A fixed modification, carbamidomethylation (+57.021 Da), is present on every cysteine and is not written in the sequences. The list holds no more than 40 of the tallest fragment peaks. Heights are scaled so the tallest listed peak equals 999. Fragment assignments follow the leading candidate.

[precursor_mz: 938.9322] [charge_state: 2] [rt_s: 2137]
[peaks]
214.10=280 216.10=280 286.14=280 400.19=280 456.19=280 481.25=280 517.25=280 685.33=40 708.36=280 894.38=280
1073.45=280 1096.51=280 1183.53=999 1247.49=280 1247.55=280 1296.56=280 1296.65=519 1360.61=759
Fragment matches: 685.33 = y5, 1073.45 = y9, 1247.49 = y11, 1360.61 = y12, 517.25 = b5, 708.36 = y6-CH4SO, 1183.53 = y11-CH4SO, 286.14 = b3-H2O, 400.19 = b4-H2O
Plausible peptides:
* TTTNVLSSDADSISYM[+15.9949]R [90%]
Modified residues: oxidation on M16
Bond coverage: 4 of 16
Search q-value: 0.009
Order not shown by the fragments: T1-V5, D9-S12, I13-R17

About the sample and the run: Sample origin: Vitis vinifera. Sample conditions: material: leaf apoplastic fluid; extract: apoplastic proteins, methanol/ammonium acetate precipitated, in-gel trypsin digest. Digestion was done with trypsin. MS used: TripleTOF 6600.